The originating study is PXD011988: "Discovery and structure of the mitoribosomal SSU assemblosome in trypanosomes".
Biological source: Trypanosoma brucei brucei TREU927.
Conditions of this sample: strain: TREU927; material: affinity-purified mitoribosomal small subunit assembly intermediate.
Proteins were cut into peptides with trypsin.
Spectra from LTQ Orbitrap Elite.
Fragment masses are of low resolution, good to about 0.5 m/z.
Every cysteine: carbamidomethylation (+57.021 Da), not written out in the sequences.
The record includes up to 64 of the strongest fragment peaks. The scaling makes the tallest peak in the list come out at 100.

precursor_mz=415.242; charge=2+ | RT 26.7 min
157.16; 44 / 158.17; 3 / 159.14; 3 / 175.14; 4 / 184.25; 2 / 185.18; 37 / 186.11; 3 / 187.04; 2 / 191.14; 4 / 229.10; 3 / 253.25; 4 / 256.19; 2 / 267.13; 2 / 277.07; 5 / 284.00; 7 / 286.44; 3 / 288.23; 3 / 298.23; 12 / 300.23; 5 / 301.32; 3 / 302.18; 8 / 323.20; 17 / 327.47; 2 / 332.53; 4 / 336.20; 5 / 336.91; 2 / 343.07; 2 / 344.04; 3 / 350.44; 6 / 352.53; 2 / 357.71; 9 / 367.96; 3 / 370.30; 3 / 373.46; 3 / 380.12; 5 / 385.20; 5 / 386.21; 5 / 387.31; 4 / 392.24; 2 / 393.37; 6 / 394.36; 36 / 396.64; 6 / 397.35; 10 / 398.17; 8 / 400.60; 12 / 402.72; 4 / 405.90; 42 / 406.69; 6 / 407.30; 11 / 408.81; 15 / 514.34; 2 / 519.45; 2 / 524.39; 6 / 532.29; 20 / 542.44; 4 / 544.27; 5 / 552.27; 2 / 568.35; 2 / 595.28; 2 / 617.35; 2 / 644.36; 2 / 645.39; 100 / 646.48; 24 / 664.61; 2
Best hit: AIIDELR
Probability: 90%
Competing matches: nothing close
Formula: C36H64N10O12; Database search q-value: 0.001; Measured neutral mass: 828.469 Da; Residues the ladder does not order: A1-I2, D4-E5
Marked peaks: y5 645.39 | a2 157.16 | p-H2O^2 405.90 | b2 185.18 | y5 13C 646.48 | y4 532.29 | y5^2 323.20 | b3 298.23 | b5-H2O 524.39 | y1 175.14 | b5 542.44 | y2 288.23